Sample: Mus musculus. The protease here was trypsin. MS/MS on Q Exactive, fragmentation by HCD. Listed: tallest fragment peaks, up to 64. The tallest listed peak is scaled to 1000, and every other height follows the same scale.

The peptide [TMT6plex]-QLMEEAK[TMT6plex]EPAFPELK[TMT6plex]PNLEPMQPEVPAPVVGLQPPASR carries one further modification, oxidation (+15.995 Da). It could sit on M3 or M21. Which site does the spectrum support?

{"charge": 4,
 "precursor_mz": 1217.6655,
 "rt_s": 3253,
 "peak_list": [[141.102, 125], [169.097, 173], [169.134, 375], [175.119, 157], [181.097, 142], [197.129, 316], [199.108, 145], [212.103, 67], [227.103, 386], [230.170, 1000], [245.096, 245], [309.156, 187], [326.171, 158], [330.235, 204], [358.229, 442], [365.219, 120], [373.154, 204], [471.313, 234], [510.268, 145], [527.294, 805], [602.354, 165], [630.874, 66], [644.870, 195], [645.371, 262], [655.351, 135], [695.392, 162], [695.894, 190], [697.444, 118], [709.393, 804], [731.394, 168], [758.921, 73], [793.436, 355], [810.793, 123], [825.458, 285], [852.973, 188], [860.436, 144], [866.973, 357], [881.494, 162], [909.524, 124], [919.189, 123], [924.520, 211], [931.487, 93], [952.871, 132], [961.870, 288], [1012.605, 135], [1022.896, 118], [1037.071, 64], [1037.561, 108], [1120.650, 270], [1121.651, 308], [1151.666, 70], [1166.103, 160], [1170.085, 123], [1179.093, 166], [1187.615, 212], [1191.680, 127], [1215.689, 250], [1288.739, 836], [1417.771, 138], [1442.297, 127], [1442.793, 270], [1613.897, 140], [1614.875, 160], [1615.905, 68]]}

The observation of b8++ at 709.393, b10++ at 793.436 and b11++ at 866.973 is consistent with M21 and inconsistent with M3. M21 bears the modification, and the peptide is [TMT6plex]-QLMEEAK[TMT6plex]EPAFPELK[TMT6plex]PNLEPM[Oxidation]QPEVPAPVVGLQPPASR.

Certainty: 0.99
Fragment annotation:
141.102 → int(PA-CO)
169.097 → int(PA)
169.134 → int(VP-CO)
175.119 → y1
197.129 → int(VP)
199.108 → int(EP-CO)
212.103 → int(PN)
227.103 → int(EP)
230.170 → intact tag
245.096 → int(PM[Oxidation])
326.171 → int(PEV)
330.235 → a1
358.229 → b1
365.219 → int(VPAP)
373.154 → int(PM[Oxidation]Q)
471.313 → b2
510.268 → y5-NH3
527.294 → y5
602.354 → b3
644.870 → b7++
645.371 → b7++ 13C
655.351 → y6
697.444 → int(PELK[TMT6plex])
709.393 → b8++
731.394 → b4
758.921 → y15++
793.436 → b10++
825.458 → y8
860.436 → b5
866.973 → b11++
924.520 → y9
931.487 → b6
1120.650 → y11
1121.651 → y11 13C
1191.680 → y12
1288.739 → b7
1417.771 → b8
1613.897 → y16